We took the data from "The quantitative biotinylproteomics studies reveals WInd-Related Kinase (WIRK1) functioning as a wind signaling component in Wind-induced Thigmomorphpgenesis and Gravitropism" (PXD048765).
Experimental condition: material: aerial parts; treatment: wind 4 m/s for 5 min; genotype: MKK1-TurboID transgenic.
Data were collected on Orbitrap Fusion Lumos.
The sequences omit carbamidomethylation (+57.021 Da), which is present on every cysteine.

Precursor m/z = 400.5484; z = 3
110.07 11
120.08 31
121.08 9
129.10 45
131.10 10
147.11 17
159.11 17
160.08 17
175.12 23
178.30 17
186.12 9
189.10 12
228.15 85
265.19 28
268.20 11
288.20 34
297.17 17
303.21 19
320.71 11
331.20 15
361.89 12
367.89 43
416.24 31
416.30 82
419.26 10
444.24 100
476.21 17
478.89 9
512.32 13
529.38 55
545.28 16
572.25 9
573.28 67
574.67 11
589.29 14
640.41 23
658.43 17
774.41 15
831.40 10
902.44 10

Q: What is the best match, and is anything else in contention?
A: RAS[+79.9663]FELLRK, 99%

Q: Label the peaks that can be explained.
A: {"444.24": "b4-H3PO4", "228.15": "b2", "416.30": "y3", "573.28": "b5-H3PO4", "529.38": "y4", "129.10": "y1-H2O", "367.89": "precursor-H3PO4+++", "120.08": "imm. F", "265.19": "y4++", "640.41": "y5-H2O", "303.21": "y2", "147.11": "y1", "658.43": "y5", "297.17": "b3-H3PO4", "512.32": "internal-ELLR", "320.71": "y5-H2O++"}